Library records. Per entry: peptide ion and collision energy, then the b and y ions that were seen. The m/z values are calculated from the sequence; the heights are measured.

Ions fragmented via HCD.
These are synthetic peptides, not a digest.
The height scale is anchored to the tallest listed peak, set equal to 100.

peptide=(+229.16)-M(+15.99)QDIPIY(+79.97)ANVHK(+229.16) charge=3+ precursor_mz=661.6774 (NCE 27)
257.171[51%] y2++ / 306.705[23%] y3++ / 363.727[12%] y4++ / 376.276[49%] y1
377.206[7%] b1 / 399.245[14%] y5++ / 513.335[96%] y2 / 520.760[19%] y6++
620.291[33%] b3 / 625.828[79%] y8++ / 682.370[51%] y9++ / 726.446[16%] y4
733.375[100%] b4 / 797.483[9%] y5 / 804.378[21%] b11++ / 943.512[12%] b6
1040.513[4%] y6 / 1250.650[4%] y8 / 1257.579[4%] b8 / 1371.622[11%] b9
1470.690[7%] b10

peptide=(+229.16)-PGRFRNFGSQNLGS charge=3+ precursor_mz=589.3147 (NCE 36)
106.050[13%] y1 / 163.071[12%] y2 / 270.676[2%] b3++ / 276.155[2%] y3
422.261[2%] b5++ / 479.283[2%] b6++ / 552.817[2%] b7++ / 581.328[2%] b8++
624.844[8%] b9++ / 688.873[31%] b10++ / 745.894[100%] b11++ / 802.436[5%] b12++
830.947[4%] b13++

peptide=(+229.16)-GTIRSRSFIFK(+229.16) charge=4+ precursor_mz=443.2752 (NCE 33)
262.176[7%] y2++ / 287.192[2%] b1 / 300.857[10%] b6+++ / 329.216[7%] b4++
329.868[9%] b7+++ / 376.276[69%] y1 / 378.891[9%] b8+++ / 388.239[10%] b2
416.586[6%] b9+++ / 435.768[11%] y5++ / 450.782[2%] b6++ / 461.621[3%] y9+++
465.608[6%] b10+++ / 501.323[3%] b3 / 513.819[2%] y6++ / 523.344[100%] y2
557.335[14%] y7++ / 567.833[3%] b8++ / 624.375[3%] b9++ / 636.428[8%] y3
697.909[1%] b10++ / 783.497[4%] y4 / 870.529[2%] y5